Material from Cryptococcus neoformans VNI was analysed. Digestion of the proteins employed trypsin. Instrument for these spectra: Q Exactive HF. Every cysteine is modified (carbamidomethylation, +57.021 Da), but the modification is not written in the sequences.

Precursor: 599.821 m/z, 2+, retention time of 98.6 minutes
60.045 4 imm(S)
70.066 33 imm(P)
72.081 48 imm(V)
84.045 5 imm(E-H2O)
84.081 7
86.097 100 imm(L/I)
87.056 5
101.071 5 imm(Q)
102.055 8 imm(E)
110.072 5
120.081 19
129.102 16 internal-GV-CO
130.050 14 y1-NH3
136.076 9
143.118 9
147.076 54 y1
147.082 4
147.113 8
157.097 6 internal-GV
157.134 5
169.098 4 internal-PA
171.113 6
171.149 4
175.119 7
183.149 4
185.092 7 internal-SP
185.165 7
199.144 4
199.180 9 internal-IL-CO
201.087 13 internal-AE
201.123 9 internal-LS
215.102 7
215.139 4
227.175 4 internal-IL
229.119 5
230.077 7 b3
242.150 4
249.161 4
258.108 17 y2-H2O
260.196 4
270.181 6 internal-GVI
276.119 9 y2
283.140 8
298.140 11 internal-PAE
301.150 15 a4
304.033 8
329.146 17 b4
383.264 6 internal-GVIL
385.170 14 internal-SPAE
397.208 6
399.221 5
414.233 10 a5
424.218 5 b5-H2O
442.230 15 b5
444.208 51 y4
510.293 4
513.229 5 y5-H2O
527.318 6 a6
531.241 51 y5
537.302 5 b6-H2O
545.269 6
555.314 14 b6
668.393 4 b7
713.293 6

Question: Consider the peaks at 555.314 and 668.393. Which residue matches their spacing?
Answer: Gap: 113.079 | Match: leucine or isoleucine (L/I) | Residue mass: 113.084

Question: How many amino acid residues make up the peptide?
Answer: Length: 12 residues.

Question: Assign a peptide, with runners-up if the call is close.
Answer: GDGVILLSPAEQ (99%)

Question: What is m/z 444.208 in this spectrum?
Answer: The signal at m/z 444.208 corresponds to y4, namely the last 4 residues (PAEQ), charge 1+.